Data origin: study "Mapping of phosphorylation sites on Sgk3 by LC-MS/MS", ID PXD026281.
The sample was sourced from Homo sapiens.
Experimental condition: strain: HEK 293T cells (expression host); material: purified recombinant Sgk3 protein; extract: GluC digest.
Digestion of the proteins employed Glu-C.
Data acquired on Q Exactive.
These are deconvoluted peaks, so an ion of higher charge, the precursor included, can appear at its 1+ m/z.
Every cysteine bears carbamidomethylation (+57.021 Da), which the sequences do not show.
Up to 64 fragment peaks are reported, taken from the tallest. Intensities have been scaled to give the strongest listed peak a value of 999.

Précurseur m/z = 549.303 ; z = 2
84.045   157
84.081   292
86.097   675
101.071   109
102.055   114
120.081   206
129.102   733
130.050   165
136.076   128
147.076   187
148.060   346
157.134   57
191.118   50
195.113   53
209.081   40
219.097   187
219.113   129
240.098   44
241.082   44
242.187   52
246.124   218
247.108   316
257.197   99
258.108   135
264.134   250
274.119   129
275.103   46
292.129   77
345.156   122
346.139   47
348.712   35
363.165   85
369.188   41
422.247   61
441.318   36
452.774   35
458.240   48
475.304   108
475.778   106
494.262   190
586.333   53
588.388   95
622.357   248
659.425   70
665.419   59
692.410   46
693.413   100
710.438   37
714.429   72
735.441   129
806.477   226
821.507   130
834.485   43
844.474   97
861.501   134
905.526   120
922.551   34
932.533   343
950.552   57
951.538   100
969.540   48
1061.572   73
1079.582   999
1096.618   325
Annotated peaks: 148.060 y(1), 219.097 y(2), 494.262 y(4), 622.357 y(5), 735.441 y(6), 806.477 y(7), 969.540 y(8), 292.129 b(2), 363.165 b(3), 950.552 b(8), 475.778 b(8)++, 130.050 y(1)-H2O, 951.538 y(8)-H2O, 274.119 b(2)-H2O, 275.103 b(2)-NH3, 345.156 b(3)-H2O, 346.139 b(3)-NH3, 458.240 b(4)-H2O, 586.333 b(5)-H2O, 714.429 b(6)-H2O, 861.501 b(7)-H2O, 932.533 b(8)-H2O, 101.071 a(1), 264.134 a(2), 922.551 a(8), 191.118 int(FA-CO), 219.113 int(FA), 242.187 int(IK), 257.197 int(KK), 441.318 int(AIKK), 475.304 int(KKFA), 84.045 imm(E-H2O), 84.081 imm(K-NH3), 86.097 imm(L/I), 102.055 imm(E), 120.081 imm(F), 136.076 imm(Y)
Sequence: QYAIKKFAE - very strong
Modifications: none
Calculated mass: 1096.5917 Da
Matched intensity: 56%
Species: Homo sapiens
Neutral mass: 1096.591 Da
Order not fixed by the main ion series: K6-F7